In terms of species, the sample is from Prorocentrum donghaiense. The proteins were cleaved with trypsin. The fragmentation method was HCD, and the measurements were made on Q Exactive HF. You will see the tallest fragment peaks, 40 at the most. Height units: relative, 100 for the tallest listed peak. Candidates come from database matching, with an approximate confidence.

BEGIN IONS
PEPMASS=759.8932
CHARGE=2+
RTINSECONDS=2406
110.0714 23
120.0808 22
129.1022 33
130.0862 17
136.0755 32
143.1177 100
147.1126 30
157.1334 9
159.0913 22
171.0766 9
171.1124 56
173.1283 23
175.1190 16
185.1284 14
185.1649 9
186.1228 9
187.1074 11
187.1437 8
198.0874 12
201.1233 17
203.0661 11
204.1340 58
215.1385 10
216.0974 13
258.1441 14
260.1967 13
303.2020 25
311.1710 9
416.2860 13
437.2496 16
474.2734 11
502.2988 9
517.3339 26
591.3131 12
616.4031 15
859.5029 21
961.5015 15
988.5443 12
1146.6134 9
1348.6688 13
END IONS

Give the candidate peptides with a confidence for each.
AVSDGTEGWVTLVGK
Conf.: firm

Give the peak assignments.
- 129.1022: y1-H2O
- 130.0862: y1-NH3
- 143.1177: a2
- 147.1126: y1
- 159.0913: immonium W
- 171.1124: b2
- 173.1283: int(VT-CO)
- 186.1228: y2-H2O
- 187.1074: y2-NH3
- 187.1437: int(TL-CO)
- 201.1233: int(VT)
- 203.0661: int(SD)
- 204.1340: y2
- 215.1385: int(TL)
- 258.1441: b3
- 303.2020: y3
- 416.2860: y4
- 517.3339: y5
- 616.4031: y6
- 859.5029: y8
- 988.5443: y9
- 1146.6134: y11
- 1348.6688: y13

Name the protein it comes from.
Uncharacterized protein (PCOR1329_LOCUS37455, A0ABN9TBY1, Prorocentrum cordatum), residues 1497 to 1511.

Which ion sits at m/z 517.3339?
The peak at m/z 517.3339 is the ion y5, which here means the last 5 residues (TLVGK), charge 1+.

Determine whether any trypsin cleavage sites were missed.
It has none.

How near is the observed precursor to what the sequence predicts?
That is an error of -0.5 ppm, since the calculated m/z is 759.8936.